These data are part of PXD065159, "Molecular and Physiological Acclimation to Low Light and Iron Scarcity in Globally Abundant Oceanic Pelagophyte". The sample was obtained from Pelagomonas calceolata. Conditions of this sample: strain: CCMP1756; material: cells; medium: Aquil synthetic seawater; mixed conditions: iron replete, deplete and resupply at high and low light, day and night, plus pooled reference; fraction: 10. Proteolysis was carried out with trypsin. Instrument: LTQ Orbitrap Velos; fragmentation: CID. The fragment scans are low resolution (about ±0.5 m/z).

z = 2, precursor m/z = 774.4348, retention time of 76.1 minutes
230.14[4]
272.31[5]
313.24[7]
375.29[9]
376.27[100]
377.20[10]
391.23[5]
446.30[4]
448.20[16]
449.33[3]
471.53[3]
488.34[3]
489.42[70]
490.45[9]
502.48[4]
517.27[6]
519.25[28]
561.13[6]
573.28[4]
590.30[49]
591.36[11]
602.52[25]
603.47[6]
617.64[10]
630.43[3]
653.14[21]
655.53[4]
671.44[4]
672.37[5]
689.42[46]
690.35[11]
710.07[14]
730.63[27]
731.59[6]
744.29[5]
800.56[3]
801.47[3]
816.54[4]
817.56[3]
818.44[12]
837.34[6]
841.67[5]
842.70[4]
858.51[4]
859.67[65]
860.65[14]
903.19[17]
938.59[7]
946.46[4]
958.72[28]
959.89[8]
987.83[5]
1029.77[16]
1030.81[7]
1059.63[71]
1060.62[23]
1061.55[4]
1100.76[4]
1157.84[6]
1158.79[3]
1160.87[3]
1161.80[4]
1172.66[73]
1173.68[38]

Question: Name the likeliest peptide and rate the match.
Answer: {"(ac)-SNFGAAVEQLLK(tmt)": 0.99}

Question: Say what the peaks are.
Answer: y1 = 376.27, b11 = 1172.66, b10 = 1059.63, y2 = 489.42, y5 = 859.67, b6 = 590.30, b7 = 689.42, b11 13C = 1173.68, b5 = 519.25, y6 = 958.72, y4 = 730.63, y3 = 602.52, b10 13C = 1060.62, y10^2 = 653.14, b4 = 448.20, y7 = 1029.77, y11^2 = 710.07, y5 13C = 860.65, b8 = 818.44, b7 13C = 690.35, b6 13C = 591.36, y1 13C = 377.20, y2 13C = 490.45, y6 13C = 959.89, y7 13C = 1030.81, y4 13C = 731.59, y9 = 1157.84, y3 13C = 603.47, b3 = 391.23, y5-18 = 841.67, b7-17 = 672.37, b7-18 = 671.44, b9 = 946.46, b6-17 = 573.28, y8 = 1100.76, y5-18 13C = 842.70, b8-17 = 801.47, b8-18 = 800.56, y9 13C = 1158.79, b4 13C = 449.33

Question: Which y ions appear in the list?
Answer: y1, y2, y3, y4, y5, y6, y7, y8, y9, y10 and y11.

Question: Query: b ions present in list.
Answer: b3, b4, b5, b6, b7, b8, b9, b10 and b11.